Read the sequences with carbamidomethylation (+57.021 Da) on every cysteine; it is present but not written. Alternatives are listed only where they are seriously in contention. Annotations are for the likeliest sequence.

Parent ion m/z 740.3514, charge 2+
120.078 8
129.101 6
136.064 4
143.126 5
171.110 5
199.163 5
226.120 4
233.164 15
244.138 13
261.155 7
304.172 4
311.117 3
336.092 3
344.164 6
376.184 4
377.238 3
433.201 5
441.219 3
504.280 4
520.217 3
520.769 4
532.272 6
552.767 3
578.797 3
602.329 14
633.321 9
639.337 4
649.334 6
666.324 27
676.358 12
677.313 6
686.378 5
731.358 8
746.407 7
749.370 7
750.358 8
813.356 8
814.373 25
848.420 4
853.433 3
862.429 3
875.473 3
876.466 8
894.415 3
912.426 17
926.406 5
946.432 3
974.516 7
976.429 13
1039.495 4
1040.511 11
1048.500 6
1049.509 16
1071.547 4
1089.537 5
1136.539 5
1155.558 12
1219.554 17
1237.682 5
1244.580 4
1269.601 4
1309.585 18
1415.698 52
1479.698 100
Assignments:
- 441.219: y3
- 666.324: y5
- 813.356: y6
- 976.429: y7
- 552.767: y8^2
- 1219.554: y9
- 261.155: b2
- 376.184: b3
- 504.280: b4
- 814.373: b6
- 1039.495: b8
- 129.101: y1-H2O
- 602.329: y5-CH4SO
- 912.426: y7-CH4SO
- 649.334: b5-H2O
- 894.415: b7-NH3
- 233.164: a2
- 731.358: precursor-H2O^2
- 1479.698: precursor
- 520.217: internal M[Oxidation]PQF
Sequences that fit:
#1 FLDKYM[Oxidation]PQFM[Oxidation]K (near certain, 99%)
Calculated mass: 1478.6938 Da | Mass error: -3.7 ppm | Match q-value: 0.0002 | Neutral mass: 1478.688 Da | Residues whose order the peaks leave open: F1-L2, P7-Q8, F9-K11

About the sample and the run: Species in the dataset: Homo sapiens and Trypanosoma cruzi cruzi. The protease here was trypsin. Tandem mass spectra were obtained on TripleTOF 6600.